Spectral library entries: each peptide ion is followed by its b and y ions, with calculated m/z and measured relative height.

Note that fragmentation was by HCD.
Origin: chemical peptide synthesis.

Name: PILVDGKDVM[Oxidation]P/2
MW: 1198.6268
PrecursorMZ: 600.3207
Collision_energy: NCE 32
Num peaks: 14
116.071 360 y1
211.144 999 b2
263.106 100 y2
324.228 440 b3
423.297 70 b4
469.271 50 b9 2+
538.324 80 b5
542.789 70 b10 2+
777.345 180 y7
838.467 60 b8
876.413 270 y8
937.535 60 b9
989.497 350 y9
1084.571 80 b10

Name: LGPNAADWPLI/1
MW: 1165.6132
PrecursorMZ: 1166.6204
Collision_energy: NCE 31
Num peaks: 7
342.239 809 y3
382.208 210 b4
453.246 400 b5
524.283 649 b6
528.318 689 y4
639.310 709 b7
825.389 999 b8

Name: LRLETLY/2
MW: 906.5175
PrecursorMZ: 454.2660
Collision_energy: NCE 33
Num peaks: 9
182.081 999 y1
256.663 10 b4 2+
270.192 70 b2
295.165 60 y2
307.187 20 b5 2+
383.277 20 b3
512.319 350 b4
613.367 959 b5
726.451 559 b6

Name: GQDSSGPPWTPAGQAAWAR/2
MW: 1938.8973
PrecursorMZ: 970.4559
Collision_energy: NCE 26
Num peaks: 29
175.119 80 y1
186.087 20 b2
246.156 120 y2
301.114 20 b3
388.146 20 b4
432.235 100 y3
475.178 30 b5
503.272 70 y4
532.200 50 b6
574.310 70 y5
629.253 30 b7
702.368 20 y6
704.860 849 y13 2+
733.370 200 y14 2+
759.390 100 y7
776.886 30 y15 2+
820.402 70 y16 2+
877.916 40 y17 2+
912.385 140 b9
927.480 999 y9
1013.432 270 b10
1028.527 360 y10
1181.522 30 b12
1214.607 40 y11
1311.659 130 y12
1408.712 100 y13
1437.639 10 b15
1465.734 60 y14
1508.676 20 b16

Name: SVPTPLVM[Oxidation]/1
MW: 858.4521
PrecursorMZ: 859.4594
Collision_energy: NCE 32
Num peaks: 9
166.053 60 y1
187.108 20 b2
265.122 300 y2
284.160 10 b3
378.206 30 y3
475.258 999 y4
576.306 40 y5
595.345 20 b6
673.359 250 y6

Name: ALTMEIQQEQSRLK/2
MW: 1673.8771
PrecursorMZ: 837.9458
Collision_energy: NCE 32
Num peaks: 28
147.113 72 y1
185.128 391 b2
260.197 58 y2
286.176 579 b3
416.298 72 y3
417.217 72 b4
503.330 174 y4
508.778 29 y8 2+
546.259 304 b5
565.320 130 y9 2+
629.841 130 y10 2+
631.389 275 y5
659.343 87 b6
695.361 232 y11 2+
708.351 14 b12 2+
745.885 434 y12 2+
760.431 362 y6
787.402 43 b7
802.427 101 y13 2+
888.490 622 y7
915.460 14 b8
1016.548 999 y8
1044.503 14 b9
1129.632 666 y9
1258.675 507 y10
1389.715 290 y11
1415.695 58 b12
1490.763 246 y12

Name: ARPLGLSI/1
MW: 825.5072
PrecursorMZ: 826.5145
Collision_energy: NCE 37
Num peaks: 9
219.134 379 y2
228.146 999 b2
438.282 138 b4
495.304 138 b5
502.324 103 y5
599.376 551 y6
608.388 138 b6
695.420 241 b7
755.477 69 y7

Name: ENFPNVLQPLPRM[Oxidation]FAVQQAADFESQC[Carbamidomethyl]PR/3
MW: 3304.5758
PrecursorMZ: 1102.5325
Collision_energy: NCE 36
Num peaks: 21
175.119 325 y1
244.093 722 b2
272.172 325 y2
391.161 132 b3
432.202 96 y3
560.261 84 y4
647.293 470 y5
701.325 72 b6
776.336 132 y6
923.404 999 y7
942.468 48 b8
1038.431 289 y8
1109.468 313 y9
1180.505 301 y10
1182.565 156 y20 2+
1308.564 156 y11
1352.670 48 y23 2+
1436.622 120 y12
1535.691 84 y13
1606.728 60 y14
1753.796 48 y15

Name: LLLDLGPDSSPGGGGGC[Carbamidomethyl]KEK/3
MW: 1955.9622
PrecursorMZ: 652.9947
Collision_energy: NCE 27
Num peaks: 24
147.113 10 y1
227.175 450 b2
340.259 50 b3
396.687 10 y8 2+
455.286 190 b4
473.724 160 y10 2+
517.240 20 y11 2+
560.756 50 y12 2+
568.370 40 b5
618.270 10 y13 2+
666.796 490 y14 2+
695.307 929 y15 2+
735.345 20 y7
751.849 430 y16 2+
792.367 20 y8
809.362 519 y17 2+
849.388 50 y9
865.904 999 y18 2+
922.446 100 y19 2+
946.441 220 y10
1033.473 40 y11
1120.505 40 y12
1332.585 10 y14
1389.606 10 y15